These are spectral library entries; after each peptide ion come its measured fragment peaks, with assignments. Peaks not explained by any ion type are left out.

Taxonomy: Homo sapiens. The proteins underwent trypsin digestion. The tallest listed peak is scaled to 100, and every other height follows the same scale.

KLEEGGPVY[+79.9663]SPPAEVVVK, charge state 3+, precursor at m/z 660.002
(810.435, 100.0%) <b8>
(741.453, 54.6%) <y7>
(838.512, 41.4%) <y8>
(419.755, 40.1%) <y8++>
(1140.496, 39.5%) <b10>
(925.532, 24.5%) <y9>
(444.315, 24.0%) <y4>
(866.915, 16.6%) <b16++>
(527.236, 16.1%) <b9++>
(428.120, 15.6%) <int(Y[+79.9663]SP)>
(907.520, 14.9%) <y9-H2O>
(711.369, 13.7%) <b7>
(644.402, 12.9%) <y6>
(561.746, 11.9%) <b10-H2O++>
(614.319, 10.3%) <b6>
How sure: 0.99